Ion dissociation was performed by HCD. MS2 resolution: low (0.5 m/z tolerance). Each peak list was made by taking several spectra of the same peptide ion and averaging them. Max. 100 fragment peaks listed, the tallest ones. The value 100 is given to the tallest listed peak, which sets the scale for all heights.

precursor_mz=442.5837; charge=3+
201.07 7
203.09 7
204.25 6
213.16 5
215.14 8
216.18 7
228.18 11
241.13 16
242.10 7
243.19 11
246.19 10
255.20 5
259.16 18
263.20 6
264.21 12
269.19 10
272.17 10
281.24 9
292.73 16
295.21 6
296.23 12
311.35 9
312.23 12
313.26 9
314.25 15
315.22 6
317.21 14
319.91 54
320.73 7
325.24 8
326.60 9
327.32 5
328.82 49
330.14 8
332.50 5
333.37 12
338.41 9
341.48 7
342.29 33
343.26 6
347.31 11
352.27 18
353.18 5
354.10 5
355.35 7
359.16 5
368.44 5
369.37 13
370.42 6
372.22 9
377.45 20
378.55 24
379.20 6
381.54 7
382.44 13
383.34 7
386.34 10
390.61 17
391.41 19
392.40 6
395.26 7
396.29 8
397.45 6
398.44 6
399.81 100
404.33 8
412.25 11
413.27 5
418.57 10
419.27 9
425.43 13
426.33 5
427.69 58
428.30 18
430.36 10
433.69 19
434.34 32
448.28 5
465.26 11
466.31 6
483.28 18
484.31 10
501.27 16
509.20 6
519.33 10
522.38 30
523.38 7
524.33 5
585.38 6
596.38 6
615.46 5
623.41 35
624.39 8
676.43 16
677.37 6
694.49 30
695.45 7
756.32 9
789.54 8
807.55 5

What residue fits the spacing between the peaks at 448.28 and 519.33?
Delta = 71.05; match: alanine (A) (residue mass 71.04).

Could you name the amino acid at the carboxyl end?
K (lysine).

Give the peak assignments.
465.26: y4, 522.38: y5, 623.41: y6, 694.49: y7, 807.55: y8, 203.09: b2, 448.28: b5, 519.33: b6, 352.27: b8 2+, 272.17: b3-H2O, 501.27: b6-H2O, 523.38: y5 M+1, 624.39: y6 M+1, 695.45: y7 M+1

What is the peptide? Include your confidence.
TTSSAAIATGL[+6.0201]AQK (confidence 0.99)

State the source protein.
Septum site-determining protein MinD (minD, P0AEZ3), residues 17 to 30.

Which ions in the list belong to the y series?
y4, y5, y6, y7 and y8.

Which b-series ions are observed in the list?
b2, b5, b6 and b8.